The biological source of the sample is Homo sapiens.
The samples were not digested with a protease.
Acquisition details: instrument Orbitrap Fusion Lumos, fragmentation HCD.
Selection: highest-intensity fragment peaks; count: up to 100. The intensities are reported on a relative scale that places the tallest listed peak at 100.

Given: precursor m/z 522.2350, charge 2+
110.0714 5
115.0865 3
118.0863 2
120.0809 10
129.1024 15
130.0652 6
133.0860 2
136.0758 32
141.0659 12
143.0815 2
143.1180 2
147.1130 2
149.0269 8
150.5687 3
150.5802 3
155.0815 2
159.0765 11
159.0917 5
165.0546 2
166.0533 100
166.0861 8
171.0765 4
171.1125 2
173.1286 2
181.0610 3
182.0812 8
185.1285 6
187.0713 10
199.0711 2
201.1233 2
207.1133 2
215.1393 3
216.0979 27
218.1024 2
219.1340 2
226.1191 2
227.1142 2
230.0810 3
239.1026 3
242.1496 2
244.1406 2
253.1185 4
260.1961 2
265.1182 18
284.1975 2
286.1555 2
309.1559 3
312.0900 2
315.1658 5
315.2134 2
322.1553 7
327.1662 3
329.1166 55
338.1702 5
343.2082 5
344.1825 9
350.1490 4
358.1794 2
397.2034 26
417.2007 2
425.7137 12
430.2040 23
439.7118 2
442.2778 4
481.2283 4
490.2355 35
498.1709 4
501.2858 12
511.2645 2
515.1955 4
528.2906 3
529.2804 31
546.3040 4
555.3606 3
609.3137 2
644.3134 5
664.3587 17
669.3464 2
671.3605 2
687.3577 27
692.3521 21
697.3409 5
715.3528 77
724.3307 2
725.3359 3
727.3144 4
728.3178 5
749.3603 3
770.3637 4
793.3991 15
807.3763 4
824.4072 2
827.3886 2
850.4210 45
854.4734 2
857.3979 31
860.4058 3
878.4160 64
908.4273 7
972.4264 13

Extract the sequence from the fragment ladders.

The uncharged mass of the precursor at m/z 522.2350 (2+) is 1042.455 Da.

Here is the y series, read from the C-terminus and starting from water plus a proton (19.018):
y1 166.0533: +147.0355 = M(+15.99)
y2 329.1166: +163.0633 = Y
y3 515.1955: +186.0789 = W
y5 770.3637: +255.1682 = maybe R + V; order not shown
y6 857.3979: +87.0342 = S
y7 972.4264: +115.0285 = D
The gap from the last y ion to the whole peptide (MH+) is 71.04, which corresponds to A

The b series goes from the N-terminus, and its starting value is a proton (1.007):
b ion 187.0713: +186.0640 = maybe W, or A + D, or E + G; order not shown
b ion 430.2040: +243.1327 = maybe D + K, or R + S; order not shown
b ion 715.3528: +285.1488 = maybe E + R, or V + W; order not shown
b ion 878.4160: +163.0632 = Y
What remains between the final b ion and the whole peptide (MH+, less water)? 147.04 = M(+15.99)

Given the precursor mass, the b ion at 430.2040 and the y ion at 770.3637 break bonds that are 156.10 apart: R
Given the precursor mass, the b ion at 430.2040 and the y ion at 515.1955 break bonds that are 99.07 apart: V

For the matched peptide, ADSRVWYM(ox), the calculated mass is 1042.454 Da.

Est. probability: 99%
Annotation: 166.0533 is y1, 329.1166 is y2, 515.1955 is y3, 770.3637 is y5, 857.3979 is y6, 972.4264 is y7, 187.0713 is b2, 430.2040 is b4, 715.3528 is b6, 358.1794 is b6²⁺, 878.4160 is b7, 439.7118 is b7²⁺, 265.1182 is y2-CH4SO, 793.3991 is y6-CH4SO, 908.4273 is y7-CH4SO, 511.2645 is b5-H2O, 697.3409 is b6-H2O, 860.4058 is b7-H2O, 159.0765 is a2, 687.3577 is a6, 850.4210 is a7, 490.2355 is precursor-CH4SO²⁺, 244.1406 is SR internal, 286.1555 is VW internal, 322.1553 is WY-CO internal, 343.2082 is SRV internal, 350.1490 is WY internal, 136.0758 is immonium Y, 159.0917 is immonium W